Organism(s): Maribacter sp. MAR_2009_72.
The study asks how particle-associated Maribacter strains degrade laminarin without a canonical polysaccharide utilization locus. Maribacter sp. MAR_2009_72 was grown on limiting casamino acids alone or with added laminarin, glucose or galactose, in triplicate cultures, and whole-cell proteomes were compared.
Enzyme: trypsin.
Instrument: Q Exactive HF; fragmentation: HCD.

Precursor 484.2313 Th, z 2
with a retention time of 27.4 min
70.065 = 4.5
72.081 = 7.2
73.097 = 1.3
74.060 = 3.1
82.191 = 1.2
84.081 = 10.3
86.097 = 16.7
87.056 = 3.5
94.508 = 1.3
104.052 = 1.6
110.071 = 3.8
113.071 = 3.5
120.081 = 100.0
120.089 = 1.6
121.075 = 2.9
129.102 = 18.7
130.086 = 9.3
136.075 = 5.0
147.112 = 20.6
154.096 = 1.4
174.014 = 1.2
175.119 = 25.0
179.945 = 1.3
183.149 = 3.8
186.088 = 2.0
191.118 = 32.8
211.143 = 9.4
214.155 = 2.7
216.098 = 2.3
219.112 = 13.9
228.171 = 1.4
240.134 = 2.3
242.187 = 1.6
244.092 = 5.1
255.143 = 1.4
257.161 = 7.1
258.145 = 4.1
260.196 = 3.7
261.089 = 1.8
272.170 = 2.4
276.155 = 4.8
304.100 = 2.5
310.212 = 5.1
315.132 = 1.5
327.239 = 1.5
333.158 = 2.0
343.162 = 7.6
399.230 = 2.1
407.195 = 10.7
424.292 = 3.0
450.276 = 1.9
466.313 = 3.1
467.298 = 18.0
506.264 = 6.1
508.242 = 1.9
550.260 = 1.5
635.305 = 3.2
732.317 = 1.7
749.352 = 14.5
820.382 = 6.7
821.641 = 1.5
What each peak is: 147.112 (y_1 +K) | 276.155 (y_2 +E) | 407.195 (y_3 +M) | 506.264 (y_4 +V) | 635.305 (y_5 +E) | 749.352 (y_6 +N) | 820.382 (y_7 +A) | 219.112 (b_2 +FA) | 333.158 (b_3 +N) | 129.102 (y_1-18) | 130.086 (y_1-17) | 258.145 (y_2-18) | 732.317 (y_6-17) | 191.118 (a_2) | 186.088 (int AN) | 216.098 (int NE-28) | 244.092 (int NE) | 261.089 (int ME) | 315.132 (int ANE) | 343.162 (int NEV) | 72.081 (V immonium) | 84.081 (K-17 immonium) | 87.056 (N immonium) | 104.052 (M immonium) | 120.081 (F immonium)
Suggested sequence: FANEVMEK (high, 99%)
PTMs: none; Error: -0.0 ppm; Measured neutral mass: 966.448 Da